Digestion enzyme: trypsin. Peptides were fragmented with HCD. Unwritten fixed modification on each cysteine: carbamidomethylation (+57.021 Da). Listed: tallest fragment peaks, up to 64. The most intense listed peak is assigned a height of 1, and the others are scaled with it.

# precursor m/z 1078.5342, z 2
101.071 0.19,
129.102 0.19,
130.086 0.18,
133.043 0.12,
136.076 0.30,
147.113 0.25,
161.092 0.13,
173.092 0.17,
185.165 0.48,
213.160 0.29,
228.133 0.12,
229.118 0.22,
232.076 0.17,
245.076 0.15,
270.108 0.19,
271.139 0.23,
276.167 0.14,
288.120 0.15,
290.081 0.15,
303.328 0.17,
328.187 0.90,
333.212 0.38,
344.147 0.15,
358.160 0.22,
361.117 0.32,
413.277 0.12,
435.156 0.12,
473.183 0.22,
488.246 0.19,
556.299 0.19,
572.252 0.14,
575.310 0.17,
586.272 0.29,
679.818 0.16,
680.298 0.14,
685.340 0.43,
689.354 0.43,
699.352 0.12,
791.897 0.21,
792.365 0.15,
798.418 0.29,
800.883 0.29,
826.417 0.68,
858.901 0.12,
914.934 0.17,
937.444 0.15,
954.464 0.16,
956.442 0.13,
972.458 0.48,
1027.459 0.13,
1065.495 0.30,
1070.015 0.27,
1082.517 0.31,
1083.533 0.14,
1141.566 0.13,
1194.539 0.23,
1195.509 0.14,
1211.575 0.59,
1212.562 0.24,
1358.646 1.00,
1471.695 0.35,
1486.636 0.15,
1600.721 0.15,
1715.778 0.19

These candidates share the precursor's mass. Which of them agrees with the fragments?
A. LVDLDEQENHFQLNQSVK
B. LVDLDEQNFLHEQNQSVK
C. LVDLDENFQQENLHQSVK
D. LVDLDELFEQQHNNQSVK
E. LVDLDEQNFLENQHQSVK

D, sequence LVDLDELFEQQHNNQSVK.

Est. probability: 0.99
Ion assignments:
immonium Q	101.071
y_1-H2O	129.102
y_1-NH3	130.086
y_1	147.113
a_2	185.165
b_2	213.160
DL internal	229.118
DE internal	245.076
b_3	328.187
y_3	333.212
DLD internal	344.147
LDE internal	358.160
DLDE internal	473.183
b_5	556.299
y_5	575.310
y_11²⁺	679.818
b_6	685.340
y_6	689.354
y_13-H2O²⁺	791.897
y_13-NH3²⁺	792.365
b_7	798.418
y_13²⁺	800.883
y_7	826.417
y_15²⁺	914.934
y_8-NH3	937.444
y_8	954.464
y_16²⁺	972.458
y_9-NH3	1065.495
precursor-NH3²⁺	1070.015
y_9	1082.517
y_10-NH3	1194.539
y_10	1211.575
y_11	1358.646
y_14	1715.778